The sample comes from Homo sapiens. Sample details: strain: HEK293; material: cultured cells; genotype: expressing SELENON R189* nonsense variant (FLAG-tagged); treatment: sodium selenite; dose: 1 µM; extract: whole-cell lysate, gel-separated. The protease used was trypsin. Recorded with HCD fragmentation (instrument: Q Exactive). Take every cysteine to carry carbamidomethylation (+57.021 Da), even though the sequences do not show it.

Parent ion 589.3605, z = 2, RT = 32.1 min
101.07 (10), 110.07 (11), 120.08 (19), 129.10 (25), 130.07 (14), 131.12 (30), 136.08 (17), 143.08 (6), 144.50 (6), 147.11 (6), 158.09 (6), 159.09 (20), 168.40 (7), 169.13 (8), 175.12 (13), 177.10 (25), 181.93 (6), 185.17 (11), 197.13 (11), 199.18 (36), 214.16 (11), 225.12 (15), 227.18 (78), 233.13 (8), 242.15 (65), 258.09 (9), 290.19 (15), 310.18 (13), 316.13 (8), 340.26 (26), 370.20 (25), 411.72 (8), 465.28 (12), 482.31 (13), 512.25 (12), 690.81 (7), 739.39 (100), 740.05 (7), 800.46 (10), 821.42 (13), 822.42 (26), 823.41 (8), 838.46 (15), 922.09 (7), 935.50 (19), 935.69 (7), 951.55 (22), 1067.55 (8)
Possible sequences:
1. LLLVPCPPLR - 0.99
Formula: C55H96N14O12S; Monoisotopic mass: 1176.7053 Da; Precursor mass error: +1.0 ppm; Explained intensity: 44%; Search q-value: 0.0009; Organism: Homo sapiens; Precursor neutral mass: 1176.706 Da; Residues the ladder does not order: P5-C6, P7-L9
Labelled peaks: 739.39 = y6; 227.18 = b2; 199.18 = a2; 340.26 = b3; 370.20 = y6^2; 951.55 = y8; 838.46 = y7; 175.12 = y1; 482.31 = y4; 465.28 = y4-17; 197.13 = internal VP; 258.09 = internal PC; 169.13 = internal VP-28; 158.09 = y1-17